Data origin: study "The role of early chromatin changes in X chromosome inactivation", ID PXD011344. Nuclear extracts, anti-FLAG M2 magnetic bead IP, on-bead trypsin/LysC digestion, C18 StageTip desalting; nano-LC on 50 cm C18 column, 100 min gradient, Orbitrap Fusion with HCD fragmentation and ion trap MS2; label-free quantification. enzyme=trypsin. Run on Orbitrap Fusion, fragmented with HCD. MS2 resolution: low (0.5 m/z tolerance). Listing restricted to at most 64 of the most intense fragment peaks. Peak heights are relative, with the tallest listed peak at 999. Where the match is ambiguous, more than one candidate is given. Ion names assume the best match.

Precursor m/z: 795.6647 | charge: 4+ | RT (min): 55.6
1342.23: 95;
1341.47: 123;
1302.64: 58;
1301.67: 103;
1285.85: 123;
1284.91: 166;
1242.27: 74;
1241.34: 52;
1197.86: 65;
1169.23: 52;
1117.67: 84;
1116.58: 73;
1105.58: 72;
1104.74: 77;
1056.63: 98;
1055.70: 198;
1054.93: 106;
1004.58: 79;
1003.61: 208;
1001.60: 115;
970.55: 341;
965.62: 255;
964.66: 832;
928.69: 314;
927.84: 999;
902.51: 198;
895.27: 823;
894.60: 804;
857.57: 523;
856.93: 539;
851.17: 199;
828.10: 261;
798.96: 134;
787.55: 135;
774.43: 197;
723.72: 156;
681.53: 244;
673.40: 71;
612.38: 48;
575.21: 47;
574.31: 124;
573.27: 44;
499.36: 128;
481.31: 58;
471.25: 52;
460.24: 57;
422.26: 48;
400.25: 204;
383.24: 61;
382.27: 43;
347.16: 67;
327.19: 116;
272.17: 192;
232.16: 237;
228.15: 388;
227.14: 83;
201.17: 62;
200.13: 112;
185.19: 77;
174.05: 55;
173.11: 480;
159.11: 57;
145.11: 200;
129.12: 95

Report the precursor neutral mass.
Applying (m/z − 1.00728) × 4 yields 3178.630 Da.

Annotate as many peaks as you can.
y2 +GR (232.16), y3 +D (347.16), y4 +I (460.24), y5 +N (574.31), y6 +V (673.40), y7 +T (774.43), y8 +Q (902.51), y9 +V (1001.60), y10 +D (1116.58), y12 +GQ (1301.67), y19++ (1054.93), y20++ +V (1104.74), y21++ +E (1169.23), y22++ +G (1197.86), y22+++ (798.96), y23++ +S (1241.34), y23+++ (828.10), y24++ +S (1284.91), y24+++ (856.93), y25++ +L (1341.47), y25+++ (894.60), y26+++ +V (927.84), y27+++ +Q (970.55), b2 +TA (173.11), b3 +V (272.17), b4 +Q (400.25), b5 +V (499.36), b6 +L (612.38), b9++ +SSG (422.26), b4-H2O (382.27), b4-NH3 (383.24), b5-H2O (481.31), a2 (145.11), a5 (471.25), y5 iso1 (575.21), y12 iso1 (1302.64)

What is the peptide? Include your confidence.
TAVQVLSSGEVHDIVSQKGQDVQTVNIDGR [high, 99%]

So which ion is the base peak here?
m/z 927.84 is identified as y26+++, representing the last 26 residues (VLSSGEVHDIVSQKGQDVQTVNIDGR), charge 3+.

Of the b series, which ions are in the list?
b2, b3, b4, b5, b6 and b9.

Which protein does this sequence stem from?
Sickle tail protein (Skt, A2AQ25), residues 1395 to 1424 (not unique: other genes encoding it, 1).